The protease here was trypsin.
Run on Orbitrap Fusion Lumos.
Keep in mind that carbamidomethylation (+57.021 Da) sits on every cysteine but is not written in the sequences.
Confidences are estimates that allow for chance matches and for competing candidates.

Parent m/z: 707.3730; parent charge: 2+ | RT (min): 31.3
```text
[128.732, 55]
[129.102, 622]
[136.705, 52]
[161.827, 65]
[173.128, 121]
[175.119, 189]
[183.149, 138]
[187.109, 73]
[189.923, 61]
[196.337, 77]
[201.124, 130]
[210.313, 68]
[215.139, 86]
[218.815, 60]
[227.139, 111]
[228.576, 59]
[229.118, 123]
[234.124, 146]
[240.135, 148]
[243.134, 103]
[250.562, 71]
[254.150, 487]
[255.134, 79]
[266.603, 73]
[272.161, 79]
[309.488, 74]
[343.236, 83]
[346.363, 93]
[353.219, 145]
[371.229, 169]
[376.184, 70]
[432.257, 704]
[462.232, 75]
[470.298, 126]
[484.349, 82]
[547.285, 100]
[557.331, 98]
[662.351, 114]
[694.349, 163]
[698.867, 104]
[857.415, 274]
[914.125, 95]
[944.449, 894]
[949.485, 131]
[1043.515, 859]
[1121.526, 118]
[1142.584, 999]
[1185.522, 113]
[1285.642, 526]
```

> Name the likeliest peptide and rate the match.
KE[Methyl]VVSYFDGSLR (confidence 90%)

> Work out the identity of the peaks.
m/z 173.128: internal SL-CO
m/z 175.119: y_1
m/z 187.109: internal VS
m/z 201.124: internal SL
m/z 215.139: internal E[Methyl]V-CO
m/z 243.134: internal E[Methyl]V
m/z 254.150: b_2-H2O
m/z 255.134: b_2-NH3
m/z 272.161: b_2
m/z 343.236: a_3
m/z 353.219: b_3-H2O
m/z 371.229: b_3
m/z 432.257: y_4
m/z 470.298: b_4
m/z 547.285: y_5
m/z 557.331: b_5
m/z 694.349: y_6
m/z 857.415: y_7
m/z 944.449: y_8
m/z 1043.515: y_9
m/z 1142.584: y_10
m/z 1285.642: y_11